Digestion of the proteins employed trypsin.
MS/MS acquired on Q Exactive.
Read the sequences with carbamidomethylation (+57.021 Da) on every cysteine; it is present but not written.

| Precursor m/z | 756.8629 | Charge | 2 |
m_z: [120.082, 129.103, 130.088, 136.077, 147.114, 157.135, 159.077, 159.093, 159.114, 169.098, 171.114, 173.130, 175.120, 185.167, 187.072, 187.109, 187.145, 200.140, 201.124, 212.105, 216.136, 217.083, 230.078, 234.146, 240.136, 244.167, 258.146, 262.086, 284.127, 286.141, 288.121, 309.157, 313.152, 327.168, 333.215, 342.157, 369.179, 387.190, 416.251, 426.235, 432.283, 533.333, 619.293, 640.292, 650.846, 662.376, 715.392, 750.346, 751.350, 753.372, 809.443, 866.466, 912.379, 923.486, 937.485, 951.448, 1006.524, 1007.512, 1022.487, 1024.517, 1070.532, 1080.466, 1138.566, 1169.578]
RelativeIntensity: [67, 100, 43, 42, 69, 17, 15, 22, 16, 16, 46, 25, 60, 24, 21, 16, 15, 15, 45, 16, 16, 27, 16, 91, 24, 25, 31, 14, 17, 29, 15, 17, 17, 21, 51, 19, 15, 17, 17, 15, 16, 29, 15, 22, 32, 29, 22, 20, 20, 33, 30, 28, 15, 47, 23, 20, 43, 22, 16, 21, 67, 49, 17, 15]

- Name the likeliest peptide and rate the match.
  TDASNSAILCTGFR
Conf.: secure, 99%
Other possibilities: none in contention

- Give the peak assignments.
  - immonium F, 120.082
- y1, 175.120
- y9-H2O, 1006.524
- y6, 753.372
- y7, 866.466
- b2, 217.083
- y8, 937.485
- y5, 640.292
- y9-NH3, 1007.512
- y9, 1024.517
- y10, 1138.566
- b3, 288.121

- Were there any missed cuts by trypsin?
  The peptide contains none.

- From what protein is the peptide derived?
  Protein NUCLEAR FUSION DEFECTIVE 2 (NFD2, Q9FYL8), residues 143 to 156 (other genes whose proteins hold it: 3).

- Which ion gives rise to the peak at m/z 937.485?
  m/z 937.485 is identified as y8, representing the last 8 residues (AILCTGFR), charge 1+.